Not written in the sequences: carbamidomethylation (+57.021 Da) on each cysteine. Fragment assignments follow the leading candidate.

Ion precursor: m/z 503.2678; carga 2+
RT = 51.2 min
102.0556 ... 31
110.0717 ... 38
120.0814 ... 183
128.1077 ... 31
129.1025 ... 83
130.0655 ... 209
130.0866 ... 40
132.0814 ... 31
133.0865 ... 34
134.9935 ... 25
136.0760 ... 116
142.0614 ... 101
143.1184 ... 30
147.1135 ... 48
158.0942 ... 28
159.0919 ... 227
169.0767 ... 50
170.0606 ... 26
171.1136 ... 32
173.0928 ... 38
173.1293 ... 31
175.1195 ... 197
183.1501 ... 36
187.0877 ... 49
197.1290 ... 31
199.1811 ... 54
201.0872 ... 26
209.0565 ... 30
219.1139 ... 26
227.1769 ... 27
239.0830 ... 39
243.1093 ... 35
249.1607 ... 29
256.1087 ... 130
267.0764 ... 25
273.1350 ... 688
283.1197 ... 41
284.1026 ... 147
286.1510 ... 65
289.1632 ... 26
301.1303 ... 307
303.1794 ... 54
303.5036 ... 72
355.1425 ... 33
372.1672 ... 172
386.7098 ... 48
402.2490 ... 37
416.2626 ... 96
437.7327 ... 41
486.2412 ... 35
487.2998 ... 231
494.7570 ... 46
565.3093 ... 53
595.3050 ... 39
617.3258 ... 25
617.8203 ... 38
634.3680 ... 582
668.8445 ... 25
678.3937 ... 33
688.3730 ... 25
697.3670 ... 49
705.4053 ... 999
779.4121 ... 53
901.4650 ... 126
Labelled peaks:
- imm F, 120.0814
- y1-NH3, 158.0942
- imm W, 159.0919
- y1, 175.1195
- AF internal, 219.1139
- a2, 273.1350
- b2-H2O, 283.1197
- b2-NH3, 284.1026
- y2-NH3, 286.1510
- b2, 301.1303
- y2, 303.1794
- b3-NH3, 355.1425
- b3, 372.1672
- y3, 416.2626
- y7-NH3 2+, 437.7327
- y4, 487.2998
- precursor-NH3 2+, 494.7570
- y5, 634.3680
- y6-NH3, 688.3730
- y6, 705.4053
Interpretation: NWAFALQR
Certainty: secure, 99%
Other contenders: n/a
Chemical formula: C47H68N14O11
Calculated mass: 1004.5192 Da
Precursor error: +1.8 ppm
Backbone bonds with an ion: 6 of 7
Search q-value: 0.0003

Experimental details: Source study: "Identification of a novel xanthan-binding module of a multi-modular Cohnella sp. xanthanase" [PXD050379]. Sample species: Cohnella sp. Recorded for this sample: strain: 56 VKM B-36720; genome: JAZDQE000000000; material: culture supernatant (secretome); extract: in-gel tryptic digest. The protease here was trypsin. Instrument used: Q Exactive HF. Fragmentation used: HCD.